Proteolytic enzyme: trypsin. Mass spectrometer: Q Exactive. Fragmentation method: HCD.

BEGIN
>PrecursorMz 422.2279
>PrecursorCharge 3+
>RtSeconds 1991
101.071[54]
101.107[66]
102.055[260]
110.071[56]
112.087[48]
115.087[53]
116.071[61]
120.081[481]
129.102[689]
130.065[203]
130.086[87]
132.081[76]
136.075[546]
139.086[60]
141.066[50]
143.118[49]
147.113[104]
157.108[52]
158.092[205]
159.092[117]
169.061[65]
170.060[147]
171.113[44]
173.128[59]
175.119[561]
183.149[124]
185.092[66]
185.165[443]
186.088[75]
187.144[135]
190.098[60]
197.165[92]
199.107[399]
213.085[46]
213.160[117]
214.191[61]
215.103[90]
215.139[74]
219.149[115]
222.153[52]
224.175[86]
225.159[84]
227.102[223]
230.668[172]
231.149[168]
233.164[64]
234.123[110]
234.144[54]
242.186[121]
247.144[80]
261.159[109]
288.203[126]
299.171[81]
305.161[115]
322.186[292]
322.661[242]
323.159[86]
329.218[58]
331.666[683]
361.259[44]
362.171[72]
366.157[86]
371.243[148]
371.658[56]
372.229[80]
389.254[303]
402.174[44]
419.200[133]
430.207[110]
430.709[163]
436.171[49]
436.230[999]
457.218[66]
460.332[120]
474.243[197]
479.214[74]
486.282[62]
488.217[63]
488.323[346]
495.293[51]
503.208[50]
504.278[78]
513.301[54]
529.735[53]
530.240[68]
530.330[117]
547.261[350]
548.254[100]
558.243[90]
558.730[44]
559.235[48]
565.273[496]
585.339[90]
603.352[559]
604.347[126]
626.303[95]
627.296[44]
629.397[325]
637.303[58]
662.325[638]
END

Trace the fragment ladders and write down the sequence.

Neutral mass 1263.662 Da (precursor m/z 422.2279, 3+).

y ladder, starting at 19.018 for water plus a proton, read from the C-terminus:
y1 175.119: +156.101 = R
y2 322.186: +147.067 = F
y3 436.230: +114.044 = N
y4 565.273: +129.043 = E
y5 662.325: +97.052 = P
The whole peptide (MH+) lies 602.34 above the last y ion, matching a gap (residues unknown)

b ladder, starting at 1.007 for a proton, read from the N-terminus:
b2 242.186: +241.179 = possibly K + L/I (order not shown)
b3 389.254: +147.068 = F
b4 488.323: +99.069 = V
b5 603.352: +115.029 = D

The steps fix {241.179}FVDPENFR, where a mass stands for residues that they leave open.

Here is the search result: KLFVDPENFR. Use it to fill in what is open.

KL accounts for the 241.179 gap (calc. 241.179).
The whole peptide comes to 1263.661 Da, against 1263.662 measured.

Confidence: secure
Labelled peaks: {"101.107": "a_1", "102.055": "E immonium", "112.087": "R-NH3 immonium", "120.081": "F immonium", "157.108": "y_1-H2O", "158.092": "y_1-NH3", "175.119": "y_1", "185.092": "internal DP-CO", "199.107": "internal PE-CO", "213.085": "internal DP", "214.191": "a_2", "215.103": "internal VD", "219.149": "internal FV-CO", "224.175": "b_2-H2O", "225.159": "b_2-NH3", "227.102": "internal PE", "233.164": "internal LF-CO", "242.186": "b_2", "247.144": "internal FV", "261.159": "internal LF", "305.161": "y_2-NH3", "322.186": "y_2", "322.661": "y_5-H2O²⁺", "331.666": "y_5²⁺", "361.259": "a_3", "362.171": "internal FVD", "371.243": "b_3-H2O", "372.229": "b_3-NH3", "389.254": "b_3", "419.200": "y_3-NH3", "436.230": "y_3", "488.323": "b_4", "547.261": "y_4-H2O", "565.273": "y_4", "585.339": "b_5-H2O", "603.352": "b_5", "662.325": "y_5"}